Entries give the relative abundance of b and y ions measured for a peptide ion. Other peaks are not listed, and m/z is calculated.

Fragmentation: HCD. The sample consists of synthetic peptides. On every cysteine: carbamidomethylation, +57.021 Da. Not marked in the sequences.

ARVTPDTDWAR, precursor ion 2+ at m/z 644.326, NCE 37
> 175.119 | 82 = y1
> 228.146 | 20 = b2
> 246.156 | 6 = y2
> 428.262 | 9 = b4
> 430.698 | 8 = y7++
> 432.235 | 90 = y3
> 640.341 | 45 = b6
> 648.310 | 48 = y5
> 856.416 | 100 = b8
> 860.390 | 56 = y7
> 961.437 | 25 = y8
> 1042.495 | 11 = b9
> 1060.506 | 27 = y9
> 1113.532 | 10 = b10

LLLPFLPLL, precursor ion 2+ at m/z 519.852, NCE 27
> 132.102 | 41 = y1
> 227.175 | 59 = b2
> 245.186 | 15 = y2
> 340.259 | 14 = b3
> 342.239 | 100 = y3
> 437.312 | 8 = b4
> 455.323 | 13 = y4
> 584.381 | 56 = b5
> 697.465 | 79 = b6
> 699.444 | 18 = y6
> 794.517 | 17 = b7
> 812.528 | 11 = y7
> 907.602 | 10 = b8

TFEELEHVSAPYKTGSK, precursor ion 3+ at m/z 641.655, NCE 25
> 249.123 | 21 = b2
> 378.166 | 3 = b3
> 390.716 | 8 = y7++
> 426.235 | 3 = y8++
> 507.209 | 1 = b4
> 587.814 | 4 = y11++
> 652.336 | 6 = y12++
> 708.878 | 8 = y13++
> 773.399 | 16 = y14++
> 780.425 | 8 = y7
> 837.920 | 100 = y15++
> 851.462 | 2 = y8
> 911.455 | 10 = y16++
> 938.494 | 6 = y9
> 1072.495 | 1 = b9
> 1143.532 | 3 = b10

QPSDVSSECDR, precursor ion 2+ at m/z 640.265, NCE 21
> 175.119 | 4 = y1
> 226.119 | 2 = b2
> 290.146 | 4 = y2
> 426.679 | 2 = y7++
> 450.177 | 10 = y3
> 527.709 | 11 = y9++
> 576.235 | 4 = y10++
> 579.219 | 15 = y4
> 666.251 | 36 = y5
> 753.283 | 100 = y6
> 852.352 | 13 = y7
> 967.379 | 2 = y8
> 1054.411 | 4 = y9

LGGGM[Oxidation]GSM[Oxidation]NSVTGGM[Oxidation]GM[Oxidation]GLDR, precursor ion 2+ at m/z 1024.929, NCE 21
> 925.387 | 67 = y9
> 939.876 | 67 = y19++
> 1023.423 | 33 = b11
> 1026.434 | 100 = y10

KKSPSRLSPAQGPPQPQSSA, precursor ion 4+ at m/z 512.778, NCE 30
> 129.102 | 7 = b2++
> 177.087 | 24 = y2
> 257.197 | 3 = b2
> 264.119 | 8 = y3
> 327.866 | 3 = b9+++
> 344.229 | 1 = b3
> 351.545 | 5 = b10+++
> 394.231 | 12 = b11+++
> 413.239 | 19 = b12+++
> 442.769 | 4 = b8++
> 445.589 | 11 = b13+++
> 477.940 | 8 = b14+++
> 489.230 | 23 = y5
> 520.627 | 18 = b15+++
> 526.814 | 40 = b10++
> 552.978 | 4 = b16+++
> 590.844 | 20 = b11++
> 595.664 | 5 = b17+++
> 617.289 | 2 = y6
> 619.354 | 100 = b12++
> 624.674 | 7 = b18+++
> 667.881 | 9 = b13++
> 714.342 | 7 = y7
> 716.407 | 4 = b14++
> 780.436 | 61 = b15++
> 811.394 | 4 = y8
> 868.416 | 3 = y9

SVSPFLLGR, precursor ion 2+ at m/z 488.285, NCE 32
> 175.119 | 4 = y1
> 187.108 | 44 = b2
> 232.140 | 10 = y2
> 274.140 | 12 = b3
> 303.192 | 3 = y5++
> 345.224 | 24 = y3
> 351.719 | 53 = y6++
> 395.235 | 13 = y7++
> 458.309 | 40 = y4
> 605.377 | 49 = y5
> 702.430 | 81 = y6
> 789.462 | 100 = y7

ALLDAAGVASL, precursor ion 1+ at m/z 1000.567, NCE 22
> 413.239 | 3 = b4
> 446.261 | 4 = y5
> 484.277 | 8 = b5
> 517.298 | 12 = y6
> 555.314 | 24 = b6
> 588.335 | 6 = y7
> 612.335 | 27 = b7
> 703.362 | 4 = y8
> 711.404 | 100 = b8
> 782.441 | 63 = b9
> 816.446 | 3 = y9
> 869.473 | 27 = b10

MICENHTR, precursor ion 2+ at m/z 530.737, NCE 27
> 175.119 | 4 = y1
> 245.132 | 19 = b2
> 276.167 | 8 = y2
> 405.162 | 8 = b3
> 408.674 | 55 = y6++
> 413.226 | 5 = y3
> 465.217 | 26 = y7++
> 527.268 | 12 = y4
> 534.205 | 1 = b4
> 656.311 | 20 = y5
> 785.307 | 3 = b6
> 816.342 | 100 = y6
> 886.355 | 2 = b7
> 929.426 | 9 = y7

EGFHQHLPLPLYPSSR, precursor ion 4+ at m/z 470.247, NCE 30
> 175.119 | 7 = y1
> 223.622 | 29 = y4++
> 262.151 | 3 = y2
> 305.153 | 2 = y5++
> 349.183 | 21 = y3
> 368.662 | 2 = b6++
> 386.201 | 1 = b10+++
> 425.204 | 14 = b7++
> 446.236 | 100 = y4
> 473.730 | 13 = b8++
> 530.272 | 50 = b9++
> 578.799 | 18 = b10++
> 609.299 | 9 = y5
> 635.341 | 11 = b11++
> 640.362 | 3 = y11++
> 736.316 | 4 = b6
> 849.400 | 12 = b7
> 1059.537 | 13 = b9

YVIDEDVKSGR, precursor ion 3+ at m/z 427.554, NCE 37
> 175.119 | 14 = y1
> 224.137 | 14 = y4++
> 232.140 | 11 = y2
> 263.139 | 13 = b2
> 273.672 | 12 = y5++
> 319.172 | 83 = y3
> 331.185 | 12 = y6++
> 395.706 | 13 = y7++
> 447.267 | 74 = y4
> 453.220 | 39 = y8++
> 509.762 | 10 = y9++
> 546.336 | 92 = y5
> 661.363 | 55 = y6
> 790.405 | 47 = y7
> 905.432 | 100 = y8
> 1018.516 | 13 = y9

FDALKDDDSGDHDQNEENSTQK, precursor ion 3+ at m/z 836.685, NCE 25
> 334.140 | 3 = b3
> 665.287 | 1 = y11++
> 716.287 | 2 = b13++
> 794.827 | 4 = y14++
> 837.337 | 100 = b15++
> 920.400 | 2 = b8
> 967.368 | 3 = y17++
> 1031.415 | 3 = y18++

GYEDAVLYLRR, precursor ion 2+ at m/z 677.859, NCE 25
> 175.119 | 29 = y1
> 221.092 | 7 = b2
> 331.220 | 2 = y2
> 350.135 | 3 = b3
> 360.729 | 2 = y5++
> 410.264 | 3 = y6++
> 444.304 | 2 = y3
> 445.782 | 100 = y7++
> 465.162 | 3 = b4
> 503.296 | 24 = y8++
> 536.199 | 8 = b5
> 567.817 | 8 = y9++
> 607.367 | 5 = y4
> 635.267 | 8 = b6
> 649.349 | 1 = y10++
> 720.452 | 7 = y5
> 748.351 | 4 = b7
> 819.520 | 2 = y6
> 890.557 | 1 = y7
> 911.415 | 2 = b8
> 1005.584 | 1 = y8
> 1024.499 | 1 = b9
> 1180.600 | 19 = b10

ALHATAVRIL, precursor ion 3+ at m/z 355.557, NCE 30
> 132.102 | 14 = y1
> 185.128 | 4 = b2
> 245.186 | 6 = y2
> 322.187 | 50 = b3
> 393.224 | 20 = b4
> 401.287 | 95 = y3
> 410.743 | 21 = b8++
> 440.772 | 28 = y8++
> 494.272 | 20 = b5
> 497.314 | 5 = y9++
> 500.355 | 100 = y4
> 565.309 | 11 = b6
> 571.393 | 52 = y5
> 672.440 | 24 = y6
> 743.477 | 53 = y7